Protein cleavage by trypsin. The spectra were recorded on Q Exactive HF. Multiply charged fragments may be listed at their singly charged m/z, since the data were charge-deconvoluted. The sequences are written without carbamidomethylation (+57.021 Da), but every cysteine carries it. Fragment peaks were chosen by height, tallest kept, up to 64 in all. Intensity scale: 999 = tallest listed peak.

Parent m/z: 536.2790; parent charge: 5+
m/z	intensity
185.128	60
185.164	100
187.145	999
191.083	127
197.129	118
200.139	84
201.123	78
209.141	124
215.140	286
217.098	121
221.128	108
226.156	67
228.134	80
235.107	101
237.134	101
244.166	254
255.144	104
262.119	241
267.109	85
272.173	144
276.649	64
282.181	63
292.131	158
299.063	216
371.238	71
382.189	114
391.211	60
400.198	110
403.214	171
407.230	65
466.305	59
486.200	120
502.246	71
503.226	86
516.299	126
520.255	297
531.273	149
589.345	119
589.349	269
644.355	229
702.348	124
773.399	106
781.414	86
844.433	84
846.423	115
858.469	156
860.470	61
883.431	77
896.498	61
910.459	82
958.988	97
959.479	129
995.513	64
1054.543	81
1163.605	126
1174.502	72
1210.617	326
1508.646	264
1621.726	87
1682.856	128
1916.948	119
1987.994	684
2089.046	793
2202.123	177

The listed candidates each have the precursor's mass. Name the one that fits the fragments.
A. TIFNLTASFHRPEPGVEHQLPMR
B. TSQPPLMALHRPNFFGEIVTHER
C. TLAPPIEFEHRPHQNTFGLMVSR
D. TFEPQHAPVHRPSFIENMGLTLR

Best fit: A

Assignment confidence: 95%
Peak assignments: [(187.145, "a2"), (2089.046, "y18"), (1987.994, "y17"), (520.255, "internal-PGVEH"), (215.140, "b2"), (262.119, "internal-FN"), (644.355, "y5"), (2202.123, "y19"), (403.214, "y3"), (1682.856, "y14"), (516.299, "y4"), (1163.605, "y10"), (217.098, "internal-SF-H2O"), (1916.948, "y16"), (589.345, "b5"), (197.129, "b2-H2O"), (773.399, "y13++"), (235.107, "internal-SF"), (958.988, "y16++"), (781.414, "y6"), (267.109, "internal-EH"), (200.139, "internal-NL-CO"), (910.459, "y7"), (228.134, "internal-NL"), (995.513, "b9"), (391.211, "y6++")]